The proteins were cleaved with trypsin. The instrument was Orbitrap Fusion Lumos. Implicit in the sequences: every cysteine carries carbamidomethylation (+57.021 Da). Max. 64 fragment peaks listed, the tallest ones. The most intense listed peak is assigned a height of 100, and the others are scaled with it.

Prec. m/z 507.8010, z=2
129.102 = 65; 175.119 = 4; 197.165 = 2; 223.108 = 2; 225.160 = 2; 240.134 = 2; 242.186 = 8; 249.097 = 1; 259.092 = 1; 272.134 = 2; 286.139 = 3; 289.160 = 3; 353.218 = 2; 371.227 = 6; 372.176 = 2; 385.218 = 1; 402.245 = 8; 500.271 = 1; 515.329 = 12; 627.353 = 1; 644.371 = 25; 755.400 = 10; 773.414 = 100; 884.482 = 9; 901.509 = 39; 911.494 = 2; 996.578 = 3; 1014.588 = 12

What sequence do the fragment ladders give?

The precursor appears at m/z 507.8010 with charge 2+; its neutral mass is 1013.587 Da.

y ladder from the C-terminus, baseline water + proton = 19.018:
y1 175.119: +156.101 = R
y2 289.160: +114.041 = N
y3 402.245: +113.085 = L/I
y4 515.329: +113.084 = L/I
y5 644.371: +129.042 = E
y6 773.414: +129.043 = E
y7 901.509: +128.095 = K
Interval from the last y ion to the full peptide (MH+): 113.09 = L/I

b series, N-terminal end first, starting from the mass of a proton (1.007):
b2 242.186: +241.179 = a mass that would fit K + L/I
b3 371.227: +129.041 = E
b4 500.271: +129.044 = E

LKEEILNR is the matched peptide, and its calculated mass is 1013.587 Da. Telling L from I takes more than these masses.

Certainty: 99%
Peak labels: y1 175.119, y2 289.160, y3 402.245, y4 515.329, y5 644.371, y6 773.414, y7 901.509, b2 242.186, b3 371.227, b4 500.271, y2-17 272.134, y3-17 385.218, y6-18 755.400, y7-17 884.482, b2-17 225.160, b3-18 353.218, precursor 1014.588, EE internal 259.092, EEI internal 372.176